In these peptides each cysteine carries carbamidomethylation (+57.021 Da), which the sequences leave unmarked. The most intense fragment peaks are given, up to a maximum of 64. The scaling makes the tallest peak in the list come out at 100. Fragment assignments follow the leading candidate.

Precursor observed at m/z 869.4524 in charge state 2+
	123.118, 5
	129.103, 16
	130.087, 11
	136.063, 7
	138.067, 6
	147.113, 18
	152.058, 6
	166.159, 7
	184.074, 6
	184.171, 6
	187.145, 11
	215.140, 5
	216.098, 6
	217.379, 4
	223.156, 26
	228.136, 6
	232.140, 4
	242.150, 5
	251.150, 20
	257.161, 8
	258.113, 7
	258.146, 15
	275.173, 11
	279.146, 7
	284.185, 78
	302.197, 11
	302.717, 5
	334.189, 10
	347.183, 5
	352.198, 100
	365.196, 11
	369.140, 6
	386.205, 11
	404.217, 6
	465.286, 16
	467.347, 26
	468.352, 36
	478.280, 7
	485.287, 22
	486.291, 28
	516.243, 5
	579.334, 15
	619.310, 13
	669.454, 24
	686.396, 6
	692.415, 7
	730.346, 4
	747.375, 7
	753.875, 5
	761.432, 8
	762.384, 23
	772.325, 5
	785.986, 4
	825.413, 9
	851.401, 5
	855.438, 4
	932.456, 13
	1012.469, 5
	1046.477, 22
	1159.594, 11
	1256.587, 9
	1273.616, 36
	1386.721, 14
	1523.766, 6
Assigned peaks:
| m/z | ion |
|---|---|
| 147.11 | y1 +K |
| 275.17 | y2 +Q |
| 404.22 | y3 +E |
| 619.31 | y5 +SQ |
| 747.38 | y6 +Q |
| 932.46 | y8 +GQ |
| 1046.48 | y9 +N |
| 1159.59 | y10 +I |
| 1273.62 | y11 +N |
| 1386.72 | y12 +I |
| 1523.77 | y13 +H |
| 762.38 | y13 2+ |
| 215.14 | b2 +TI |
| 352.20 | b3 +H |
| 465.29 | b4 +I |
| 579.33 | b5 +N |
| 692.42 | b6 +I |
| 129.10 | y1-H2O |
| 130.09 | y1-NH3 |
| 257.16 | y2-H2O |
| 258.15 | y2-NH3 |
| 386.21 | y3-H2O |
| 730.35 | y6-NH3 |
| 1256.59 | y11-NH3 |
| 753.88 | y13-NH3 2+ |
| 334.19 | b3-H2O |
| 187.15 | a2 |
| 216.10 | int(QS) |
| 223.16 | int(IH-CO) |
| 228.14 | int(IN) |
| 251.15 | int(IH) |
| 365.20 | int(HIN) |
| 478.28 | int(IHIN) |
Likeliest peptide: TIHININGQQSQEQK
Reliability: very strong
Could also be: -
Calculated monoisotopic mass: 1736.8806 Da
Precursor mass error: +5.6 ppm
Intensity explained: 58%
Source protein: Vitellogenin-6 (vit-6, P18948)
Location: 1186-1200
Peptide ends: one end was not made by the enzyme

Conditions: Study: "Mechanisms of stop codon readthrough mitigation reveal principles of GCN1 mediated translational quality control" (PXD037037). Species listed for the study: Caenorhabditis elegans and Homo sapiens. Peptides were produced with trypsin as the protease. Spectra were acquired by HCD fragmentation; the instrument was Q Exactive HF.